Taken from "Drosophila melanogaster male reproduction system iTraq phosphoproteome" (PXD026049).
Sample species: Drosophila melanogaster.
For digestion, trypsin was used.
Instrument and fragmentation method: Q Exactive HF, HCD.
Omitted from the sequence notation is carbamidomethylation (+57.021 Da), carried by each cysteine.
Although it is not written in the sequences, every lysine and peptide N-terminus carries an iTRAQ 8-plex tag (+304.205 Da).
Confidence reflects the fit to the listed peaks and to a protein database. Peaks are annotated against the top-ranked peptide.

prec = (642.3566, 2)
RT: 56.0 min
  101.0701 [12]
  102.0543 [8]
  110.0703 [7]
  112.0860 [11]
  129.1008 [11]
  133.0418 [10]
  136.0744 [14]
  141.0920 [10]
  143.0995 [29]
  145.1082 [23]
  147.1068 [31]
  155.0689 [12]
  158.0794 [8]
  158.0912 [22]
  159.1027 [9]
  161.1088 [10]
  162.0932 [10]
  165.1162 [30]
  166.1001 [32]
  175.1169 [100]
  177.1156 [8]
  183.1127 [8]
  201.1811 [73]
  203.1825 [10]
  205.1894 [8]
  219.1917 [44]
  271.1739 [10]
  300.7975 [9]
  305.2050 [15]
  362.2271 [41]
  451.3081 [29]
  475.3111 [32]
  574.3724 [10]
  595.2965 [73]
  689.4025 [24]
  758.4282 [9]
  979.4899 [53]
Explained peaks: 175.1169: y1 +R, 595.2965: y4 +CFI, 362.2271: b1 +G, 475.3111: b2 +I, 574.3724: b3 +V, 689.4025: b4 +D, 158.0912: y1-NH3, 271.1739: y2-NH3, 112.0860: imm R-NH3, 133.0418: imm C(cam)
Hits:
#1 GIVDCFIR (probable)
Modifications: only the fixed ones
Elemental formula: C50[13C]7H94N15[15N]O15S
Explained intensity: 39%
Cleavages seen: 5 of 7
From protein: ADP/ATP translocase (Ant2, O62526)
Residues: 63-70
Residues whose order the peaks leave open: C5-I7